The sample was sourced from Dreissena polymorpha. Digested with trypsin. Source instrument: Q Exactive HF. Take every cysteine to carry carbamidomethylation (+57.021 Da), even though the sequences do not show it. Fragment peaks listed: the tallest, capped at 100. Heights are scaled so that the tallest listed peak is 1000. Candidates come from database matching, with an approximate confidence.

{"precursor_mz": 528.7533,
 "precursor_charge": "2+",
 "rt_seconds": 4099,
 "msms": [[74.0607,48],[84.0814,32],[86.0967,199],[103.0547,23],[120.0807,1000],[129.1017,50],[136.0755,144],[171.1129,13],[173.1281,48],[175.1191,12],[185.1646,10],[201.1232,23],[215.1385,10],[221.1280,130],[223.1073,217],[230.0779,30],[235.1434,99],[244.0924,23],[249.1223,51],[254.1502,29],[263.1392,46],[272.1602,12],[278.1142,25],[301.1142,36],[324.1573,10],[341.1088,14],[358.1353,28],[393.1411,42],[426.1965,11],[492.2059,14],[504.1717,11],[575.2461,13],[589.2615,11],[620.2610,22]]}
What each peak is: 223.11 is y2 +FG, 324.16 is y3 +T, 263.14 is b2 +VY, 492.21 is b4 +ND, 620.26 is b6 +AG, 235.14 is a2, 171.11 is internal GL, 215.14 is internal LT, 221.13 is internal TF-CO, 230.08 is internal ND, 244.09 is internal DAG, 249.12 is internal TF, 254.15 is internal GLT-H2O, 272.16 is internal GLT, 278.11 is internal YN, 301.11 is internal NDA, 358.14 is internal NDAG, 393.14 is internal YND, 74.06 is imm. T, 86.10 is imm. L/I, 120.08 is imm. F, 136.08 is imm. Y
Sequences that fit:
- VYNDAGLTFG 99%
PTMs: none | Monoisotopic mass: 1055.4924 Da | Precursor mass error: -0.3 ppm | Intensity explained: 90% | Cleavages seen: 5 of 9 | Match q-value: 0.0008 | Measured neutral mass: 1055.492 Da